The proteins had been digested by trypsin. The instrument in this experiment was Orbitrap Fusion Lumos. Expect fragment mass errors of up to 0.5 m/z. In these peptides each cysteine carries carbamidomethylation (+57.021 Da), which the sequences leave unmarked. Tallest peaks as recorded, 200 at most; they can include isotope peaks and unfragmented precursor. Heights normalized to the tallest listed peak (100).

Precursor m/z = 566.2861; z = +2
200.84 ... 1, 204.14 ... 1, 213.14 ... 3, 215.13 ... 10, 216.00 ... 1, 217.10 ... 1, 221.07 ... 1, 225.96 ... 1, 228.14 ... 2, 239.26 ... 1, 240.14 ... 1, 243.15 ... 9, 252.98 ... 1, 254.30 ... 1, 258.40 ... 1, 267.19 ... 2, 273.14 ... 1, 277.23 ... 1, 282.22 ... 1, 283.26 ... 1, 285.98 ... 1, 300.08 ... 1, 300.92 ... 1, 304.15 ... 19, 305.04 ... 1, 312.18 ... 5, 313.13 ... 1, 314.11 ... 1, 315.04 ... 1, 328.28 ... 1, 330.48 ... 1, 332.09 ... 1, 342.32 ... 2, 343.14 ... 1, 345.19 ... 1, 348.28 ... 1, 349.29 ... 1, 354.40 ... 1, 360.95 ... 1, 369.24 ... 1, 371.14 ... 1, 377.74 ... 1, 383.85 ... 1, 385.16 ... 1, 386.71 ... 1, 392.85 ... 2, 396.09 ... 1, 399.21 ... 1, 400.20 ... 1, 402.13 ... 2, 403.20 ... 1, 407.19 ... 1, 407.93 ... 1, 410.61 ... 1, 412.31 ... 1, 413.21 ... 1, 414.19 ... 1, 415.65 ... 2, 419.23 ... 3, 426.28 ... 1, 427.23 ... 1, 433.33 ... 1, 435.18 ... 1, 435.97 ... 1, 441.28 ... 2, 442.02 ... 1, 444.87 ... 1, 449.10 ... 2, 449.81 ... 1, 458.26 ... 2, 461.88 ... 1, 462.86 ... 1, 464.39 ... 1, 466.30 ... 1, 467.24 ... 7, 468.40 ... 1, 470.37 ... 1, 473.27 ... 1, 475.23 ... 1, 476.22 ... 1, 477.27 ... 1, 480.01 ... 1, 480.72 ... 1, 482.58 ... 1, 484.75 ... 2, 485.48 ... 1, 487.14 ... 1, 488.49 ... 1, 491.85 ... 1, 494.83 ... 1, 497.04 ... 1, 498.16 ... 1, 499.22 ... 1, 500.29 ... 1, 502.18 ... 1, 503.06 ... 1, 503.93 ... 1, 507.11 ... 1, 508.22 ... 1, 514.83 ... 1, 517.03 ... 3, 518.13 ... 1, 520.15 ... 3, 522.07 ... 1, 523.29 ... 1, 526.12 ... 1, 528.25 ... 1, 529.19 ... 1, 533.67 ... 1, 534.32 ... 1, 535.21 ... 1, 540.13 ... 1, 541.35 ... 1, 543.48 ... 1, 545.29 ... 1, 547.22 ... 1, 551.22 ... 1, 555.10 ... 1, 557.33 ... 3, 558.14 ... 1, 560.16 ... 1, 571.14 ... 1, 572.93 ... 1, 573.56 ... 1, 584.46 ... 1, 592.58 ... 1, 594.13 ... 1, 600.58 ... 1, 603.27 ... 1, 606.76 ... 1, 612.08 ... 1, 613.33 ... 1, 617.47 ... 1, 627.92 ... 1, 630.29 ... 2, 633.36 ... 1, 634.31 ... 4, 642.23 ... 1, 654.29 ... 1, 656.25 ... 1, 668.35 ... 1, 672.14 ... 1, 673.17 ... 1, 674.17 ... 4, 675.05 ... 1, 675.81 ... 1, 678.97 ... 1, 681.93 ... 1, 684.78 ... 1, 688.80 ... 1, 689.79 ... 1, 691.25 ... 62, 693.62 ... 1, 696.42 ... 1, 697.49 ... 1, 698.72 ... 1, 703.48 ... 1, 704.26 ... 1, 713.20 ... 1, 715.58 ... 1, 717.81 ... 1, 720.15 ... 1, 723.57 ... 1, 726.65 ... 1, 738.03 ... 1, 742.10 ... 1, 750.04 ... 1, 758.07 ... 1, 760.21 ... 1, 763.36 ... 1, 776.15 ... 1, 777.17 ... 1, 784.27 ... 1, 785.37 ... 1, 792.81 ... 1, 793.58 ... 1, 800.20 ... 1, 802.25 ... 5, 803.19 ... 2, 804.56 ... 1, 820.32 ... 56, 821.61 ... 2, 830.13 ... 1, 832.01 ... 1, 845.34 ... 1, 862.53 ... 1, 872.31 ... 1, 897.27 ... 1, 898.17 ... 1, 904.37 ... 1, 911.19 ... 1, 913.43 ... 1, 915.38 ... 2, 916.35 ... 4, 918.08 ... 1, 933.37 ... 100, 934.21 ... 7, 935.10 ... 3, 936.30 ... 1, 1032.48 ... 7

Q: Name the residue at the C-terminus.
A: Arginine, written R.

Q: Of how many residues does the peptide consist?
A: It contains 10 residues.

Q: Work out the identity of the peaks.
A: 312.18 is y2 +HR, 520.15 is y4 +AH, 933.37 is y8, 467.24 is y8^2, 820.32 is b8, 916.35 is y8-NH3, 458.26 is y8-H2O^2, 802.25 is b8-H2O, 557.33 is parent-H2O^2, 934.21 is y8+i

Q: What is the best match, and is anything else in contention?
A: [Gln->pyro-Glu]-QSTQLAAHHR
Match probability: 0.85

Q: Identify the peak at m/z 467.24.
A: The peak at m/z 467.24 is y8^2: the last 8 residues (TQLAAHHR), charge 2+.

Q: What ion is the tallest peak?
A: m/z: 933.37 | Ion: y8 | Description: the last 8 residues (TQLAAHHR), charge 1+

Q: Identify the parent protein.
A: Zinc finger protein 517 (ZNF517, Q6ZMY9), residues 244 to 253.